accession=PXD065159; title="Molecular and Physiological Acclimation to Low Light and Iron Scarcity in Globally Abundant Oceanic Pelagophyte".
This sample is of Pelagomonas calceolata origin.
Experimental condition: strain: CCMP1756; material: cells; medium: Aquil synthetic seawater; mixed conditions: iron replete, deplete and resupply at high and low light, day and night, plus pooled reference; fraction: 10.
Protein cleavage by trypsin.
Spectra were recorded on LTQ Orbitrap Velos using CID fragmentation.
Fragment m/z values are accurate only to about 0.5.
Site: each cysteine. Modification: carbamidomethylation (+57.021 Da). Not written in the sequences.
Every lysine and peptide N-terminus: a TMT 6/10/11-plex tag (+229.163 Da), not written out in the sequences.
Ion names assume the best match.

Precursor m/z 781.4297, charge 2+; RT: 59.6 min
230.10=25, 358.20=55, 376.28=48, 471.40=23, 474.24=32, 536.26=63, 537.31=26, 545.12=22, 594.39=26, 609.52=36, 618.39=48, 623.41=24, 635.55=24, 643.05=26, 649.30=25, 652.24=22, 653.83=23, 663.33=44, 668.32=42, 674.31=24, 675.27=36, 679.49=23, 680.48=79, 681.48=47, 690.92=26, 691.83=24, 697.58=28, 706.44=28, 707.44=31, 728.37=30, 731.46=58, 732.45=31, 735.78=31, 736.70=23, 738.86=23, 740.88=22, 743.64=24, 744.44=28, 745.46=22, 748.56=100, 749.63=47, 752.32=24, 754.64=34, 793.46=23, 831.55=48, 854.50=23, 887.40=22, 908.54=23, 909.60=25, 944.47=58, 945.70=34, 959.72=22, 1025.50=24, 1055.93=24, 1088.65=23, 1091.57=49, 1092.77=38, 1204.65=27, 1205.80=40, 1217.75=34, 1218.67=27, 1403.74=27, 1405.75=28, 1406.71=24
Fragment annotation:
- 474.24: y4
- 731.46: y6 +QE
- 887.40: y8 +GV
- 944.47: y9 +G
- 1091.57: y10 +F
- 1204.65: y11 +L
- 358.20: b1 +Q
- 471.40: b2 +L
- 618.39: b3 +F
- 675.27: b4 +G
- 831.55: b6 +GV
- 1088.65: b8 +QE
Peptide: QLFGGVQEAVER
Confidence: confident
Molecular formula: C66[13C]4H113N18[15N]O21
Precursor mass error: -0.9 ppm
Matched intensity: 23%
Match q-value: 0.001
Protein match: Signal recognition particle SRP54 subunit M-domain domain-containing protein (PCAL00307_LOCUS2129, A0A7S4E2X1)
Residues: 47-58
Neutral mass: 1560.845 Da